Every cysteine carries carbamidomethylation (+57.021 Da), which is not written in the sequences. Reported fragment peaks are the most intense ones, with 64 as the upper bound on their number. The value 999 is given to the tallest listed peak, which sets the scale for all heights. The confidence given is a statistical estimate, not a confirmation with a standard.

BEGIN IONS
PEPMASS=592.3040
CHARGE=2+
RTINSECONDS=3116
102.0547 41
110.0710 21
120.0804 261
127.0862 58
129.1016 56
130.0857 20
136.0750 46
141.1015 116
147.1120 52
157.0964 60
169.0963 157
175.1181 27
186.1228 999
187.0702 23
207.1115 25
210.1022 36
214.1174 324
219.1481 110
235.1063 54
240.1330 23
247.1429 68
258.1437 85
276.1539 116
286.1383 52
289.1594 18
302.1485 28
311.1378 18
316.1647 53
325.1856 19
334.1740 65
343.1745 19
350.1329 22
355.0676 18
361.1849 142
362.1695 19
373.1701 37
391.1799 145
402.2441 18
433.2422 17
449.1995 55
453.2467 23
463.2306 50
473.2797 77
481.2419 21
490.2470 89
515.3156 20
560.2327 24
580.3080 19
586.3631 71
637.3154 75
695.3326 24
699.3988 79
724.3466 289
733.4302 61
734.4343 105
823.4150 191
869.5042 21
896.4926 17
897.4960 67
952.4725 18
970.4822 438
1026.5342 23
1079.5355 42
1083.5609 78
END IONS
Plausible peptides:
- NVFVSFVDEK (99%)
Calculated monoisotopic mass: 1182.5921 Da | Precursor error: +1.1 ppm | Bond coverage: 8 of 9 | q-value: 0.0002 | Protein: Uncharacterized protein LOC116303930 (LOC116303930, A0A6P8IR44) | Residues: 63-72 | Observed mass: 1182.593 Da
Assigned peaks: 186.12: a2, 970.48: y8, 214.12: b2, 724.35: y6, 120.08: Imm-F, 823.42: y7, 391.18: y3, 361.18: b3, 276.15: y2, 219.15: int. VF-CO, 490.25: y4, 258.14: y2-H2O, 637.32: y5, 247.14: int. VF, 334.17: int. FVS, 129.10: y1-H2O, 449.20: int. SFVD, 235.11: int. SF, 316.16: int. FVS-H2O, 147.11: y1, 102.05: Imm-E, 373.17: y3-H2O, 207.11: int. SF-CO, 481.24: int. FVSF, 130.09: y1-NH3, 343.17: b3-H2O, 362.17: int. FVD, 952.47: y8-H2O, 433.24: int. VFVS

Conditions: The sample was obtained from Actinia fragacea. Sample details: extract: SDT buffer protein extract, trypsin digest. The sample was digested using trypsin. Instrument = Q Exactive HF.